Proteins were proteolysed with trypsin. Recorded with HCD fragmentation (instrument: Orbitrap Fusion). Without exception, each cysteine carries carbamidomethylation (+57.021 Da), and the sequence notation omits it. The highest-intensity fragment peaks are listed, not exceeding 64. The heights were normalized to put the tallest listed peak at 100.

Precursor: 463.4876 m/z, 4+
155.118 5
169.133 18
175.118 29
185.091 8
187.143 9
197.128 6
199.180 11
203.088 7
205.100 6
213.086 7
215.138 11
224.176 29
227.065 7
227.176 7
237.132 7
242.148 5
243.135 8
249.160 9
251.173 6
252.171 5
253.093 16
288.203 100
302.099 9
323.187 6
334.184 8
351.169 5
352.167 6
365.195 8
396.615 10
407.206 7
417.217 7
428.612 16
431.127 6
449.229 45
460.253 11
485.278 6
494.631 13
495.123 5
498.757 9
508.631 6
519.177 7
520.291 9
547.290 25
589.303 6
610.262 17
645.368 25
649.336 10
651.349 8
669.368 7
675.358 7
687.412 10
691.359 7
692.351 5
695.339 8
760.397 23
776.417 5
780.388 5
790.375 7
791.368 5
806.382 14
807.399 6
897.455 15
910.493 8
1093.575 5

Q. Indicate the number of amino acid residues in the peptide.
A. Residues: 17.

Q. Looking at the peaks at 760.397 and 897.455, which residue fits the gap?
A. The step is 137.058; histidine (H) has residue mass 137.059 and matches it.

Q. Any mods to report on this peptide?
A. Nope.

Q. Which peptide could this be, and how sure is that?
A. ETLEDGLPVHDGKGDIR (confidence 0.99)

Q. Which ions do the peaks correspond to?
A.
y1	175.118
y2	288.203
y4	460.253
y6	645.368
y6²⁺	323.187
y7	760.397
y8	897.455
y8²⁺	449.229
y9²⁺	498.757
y10	1093.575
y10²⁺	547.290
y10³⁺	365.195
b2-H2O	213.086
int. PV-CO	169.133
int. TL-CO	187.143
int. PV	197.128
int. TL	215.138
int. VH	237.132
int. LE	243.135
int. HD	253.093
int. EDG	302.099

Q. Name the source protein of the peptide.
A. Heme oxygenase 2 (Hmox2, O70252), residues 246 to 262.

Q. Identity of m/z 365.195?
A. The ion y10³⁺ accounts for m/z 365.195: the last 10 residues (PVHDGKGDIR), charge 3+.

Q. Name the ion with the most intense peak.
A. For m/z 288.203, the assignment is y2: the last 2 residues (IR), charge 1+.